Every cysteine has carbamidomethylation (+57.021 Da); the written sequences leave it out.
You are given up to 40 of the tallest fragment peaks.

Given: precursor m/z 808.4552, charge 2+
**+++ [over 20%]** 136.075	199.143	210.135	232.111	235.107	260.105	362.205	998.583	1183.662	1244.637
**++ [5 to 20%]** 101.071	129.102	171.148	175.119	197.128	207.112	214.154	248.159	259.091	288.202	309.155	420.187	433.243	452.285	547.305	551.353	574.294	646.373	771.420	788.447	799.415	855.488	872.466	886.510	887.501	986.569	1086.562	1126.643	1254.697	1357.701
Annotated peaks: 101.071 -> immonium Q, 129.102 -> y1-H2O, 136.075 -> immonium Y, 171.148 -> a2, 199.143 -> b2, 207.112 -> internal YA-CO, 235.107 -> internal YA, 248.159 -> y2, 362.205 -> b3, 420.187 -> internal YAGQ, 433.243 -> b4, 452.285 -> internal PIAAV, 547.305 -> y5, 551.353 -> internal PIAAVV, 646.373 -> y6, 771.420 -> y8-NH3, 788.447 -> y8, 998.583 -> y10, 1126.643 -> y11, 1183.662 -> y12, 1254.697 -> y13
Top candidate: VVYAGQPIAAVVAETK
Probability: 0.99
Mass error: -1.4 ppm; Share of listed intensity explained: 60%; Bond coverage: 9 of 15; Measured neutral mass: 1614.896 Da

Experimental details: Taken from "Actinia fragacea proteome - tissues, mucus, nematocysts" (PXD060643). The material is from Actinia fragacea. Experimental condition: extract: SDT buffer protein extract, trypsin digest. Enzyme used for proteolysis: trypsin. Instrument: Q Exactive HF.